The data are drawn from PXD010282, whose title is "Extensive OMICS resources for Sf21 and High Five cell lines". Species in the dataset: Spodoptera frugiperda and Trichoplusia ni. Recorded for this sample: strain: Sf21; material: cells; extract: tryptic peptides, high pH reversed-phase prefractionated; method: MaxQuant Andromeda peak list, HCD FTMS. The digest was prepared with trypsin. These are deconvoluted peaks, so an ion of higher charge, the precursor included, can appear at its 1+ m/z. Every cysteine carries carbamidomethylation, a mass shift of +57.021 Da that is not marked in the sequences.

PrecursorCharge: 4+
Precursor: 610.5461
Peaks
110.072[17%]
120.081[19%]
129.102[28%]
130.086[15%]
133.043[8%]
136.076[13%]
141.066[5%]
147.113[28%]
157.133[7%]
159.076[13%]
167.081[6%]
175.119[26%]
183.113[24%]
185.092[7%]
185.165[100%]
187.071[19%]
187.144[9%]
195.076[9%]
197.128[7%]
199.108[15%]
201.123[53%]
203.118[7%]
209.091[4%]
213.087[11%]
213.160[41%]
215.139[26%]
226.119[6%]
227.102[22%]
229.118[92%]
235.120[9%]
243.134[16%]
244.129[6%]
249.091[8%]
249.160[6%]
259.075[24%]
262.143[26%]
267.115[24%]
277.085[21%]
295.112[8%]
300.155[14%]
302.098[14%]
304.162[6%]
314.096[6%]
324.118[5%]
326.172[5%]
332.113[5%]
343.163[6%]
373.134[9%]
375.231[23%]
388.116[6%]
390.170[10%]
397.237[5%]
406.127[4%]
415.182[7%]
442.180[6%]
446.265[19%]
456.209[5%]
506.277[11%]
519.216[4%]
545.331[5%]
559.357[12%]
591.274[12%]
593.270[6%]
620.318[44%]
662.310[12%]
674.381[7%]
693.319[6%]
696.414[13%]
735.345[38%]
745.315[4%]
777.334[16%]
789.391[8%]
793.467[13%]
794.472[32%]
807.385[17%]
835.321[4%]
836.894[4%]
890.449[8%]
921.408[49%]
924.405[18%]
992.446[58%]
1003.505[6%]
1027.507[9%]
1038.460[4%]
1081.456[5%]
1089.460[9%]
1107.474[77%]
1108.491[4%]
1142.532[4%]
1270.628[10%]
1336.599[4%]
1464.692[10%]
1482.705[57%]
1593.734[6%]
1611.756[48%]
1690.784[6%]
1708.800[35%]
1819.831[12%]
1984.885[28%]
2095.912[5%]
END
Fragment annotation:
m/z 147.113: y1 +K
m/z 262.143: y2 +D
m/z 375.231: y3 +L
m/z 446.265: y4 +A
m/z 545.331: y5 +V
m/z 674.381: y6 +E
m/z 789.391: y7 +D
m/z 890.449: y8 +T
m/z 1027.507: y9 +H
m/z 1142.532: y10 +D
m/z 1270.628: y11 +K
m/z 1482.705: y13 +PD
m/z 1611.756: y14 +E
m/z 1708.800: y15 +P
m/z 1984.885: y17 +M[Oxidation]E
m/z 662.310: y17(3+)
m/z 213.160: b2 +IV
m/z 129.102: y1-H2O
m/z 130.086: y1-NH3
m/z 244.129: y2-H2O
m/z 1464.692: y13-H2O
m/z 1593.734: y14-H2O
m/z 1690.784: y15-H2O
m/z 1819.831: y16-H2O
m/z 2095.912: y18-H2O
m/z 185.165: a2
m/z 300.155: internal EVA
m/z 388.116: internal EM[Oxidation]E-H2O
m/z 390.170: internal IEM[Oxidation]
m/z 406.127: internal EM[Oxidation]E
m/z 415.182: internal DEVA
m/z 456.209: internal PDKD
m/z 519.216: internal IEM[Oxidation]E
m/z 593.270: internal PDKDH
m/z 110.072: imm. H
Plausible peptides:
1. IVIEM[Oxidation]EPEPDKDHTDEVALDK, probability 99%
Mods: oxidation on M5; Molecular formula: C104H167N25O40S; Monoisotopic mass: 2438.1523 Da; Explained intensity: 38%; Bond coverage: 16 of 20; Protein match: Mucin-17-like (LOC118274404, A0A9R0F5Q2); Protein positions: 88-108; Species: Spodoptera frugiperda; Observed mass: 2438.155 Da